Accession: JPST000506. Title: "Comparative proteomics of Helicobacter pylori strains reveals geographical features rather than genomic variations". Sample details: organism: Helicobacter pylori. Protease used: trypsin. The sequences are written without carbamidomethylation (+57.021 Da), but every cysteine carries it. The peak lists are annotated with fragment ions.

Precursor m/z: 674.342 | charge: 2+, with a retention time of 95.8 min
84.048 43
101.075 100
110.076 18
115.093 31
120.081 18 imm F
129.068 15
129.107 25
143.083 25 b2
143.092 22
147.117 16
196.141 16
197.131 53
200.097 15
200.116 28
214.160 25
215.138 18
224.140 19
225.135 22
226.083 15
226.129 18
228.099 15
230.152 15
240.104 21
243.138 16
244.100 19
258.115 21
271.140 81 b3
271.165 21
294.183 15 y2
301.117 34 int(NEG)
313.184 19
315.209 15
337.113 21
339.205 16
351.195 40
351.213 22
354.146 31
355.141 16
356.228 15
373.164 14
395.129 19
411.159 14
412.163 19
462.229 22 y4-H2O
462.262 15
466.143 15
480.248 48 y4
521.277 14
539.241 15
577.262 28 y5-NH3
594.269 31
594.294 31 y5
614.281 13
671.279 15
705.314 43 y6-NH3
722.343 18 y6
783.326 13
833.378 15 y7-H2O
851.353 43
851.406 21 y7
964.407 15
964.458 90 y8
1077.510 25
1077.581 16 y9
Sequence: AAQILEQNEGFK
ID confidence: confident, 99%
Mods: none | Theoretical neutral mass: 1346.6830 Da | Cleavages seen: 8 of 11 | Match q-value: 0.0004 | Protein: Lipid-A-disaccharide synthase (lpxB, Q9ZKY2) | Position in protein: 188-199 | Observed mass: 1346.669 Da | Stretches of unproven order: E9-G10, F11-K12